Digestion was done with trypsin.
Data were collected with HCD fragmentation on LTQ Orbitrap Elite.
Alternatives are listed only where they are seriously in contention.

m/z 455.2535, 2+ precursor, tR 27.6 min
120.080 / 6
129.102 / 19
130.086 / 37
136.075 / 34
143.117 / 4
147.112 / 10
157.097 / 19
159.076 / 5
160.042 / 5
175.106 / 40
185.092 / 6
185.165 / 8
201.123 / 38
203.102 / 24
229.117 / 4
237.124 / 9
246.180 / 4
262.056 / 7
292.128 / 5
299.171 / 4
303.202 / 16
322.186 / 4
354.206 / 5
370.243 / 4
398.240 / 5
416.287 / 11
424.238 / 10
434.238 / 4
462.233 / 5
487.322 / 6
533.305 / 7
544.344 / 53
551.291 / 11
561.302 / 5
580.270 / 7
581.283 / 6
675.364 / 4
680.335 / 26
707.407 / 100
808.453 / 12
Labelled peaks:
ion	m/z
y1	147.112
y2	246.180
y3	303.202
y4	416.287
y5	487.322
y6	544.344
y7	707.407
y7++	354.206
y8	808.453
b2	203.102
y1-H2O	129.102
y1-NH3	130.086
b2-H2O	185.092
a2	175.106
int GV	157.097
int YGA	292.128
int GALG	299.171
immonium Y	136.075
Proposed peptide: TTYGALGVK (prob. 99%)
Elemental formula: C41H68N10O13; Theoretical neutral mass: 908.4967 Da; Precursor error: -4.7 ppm; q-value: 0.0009; Stretches of unproven order: none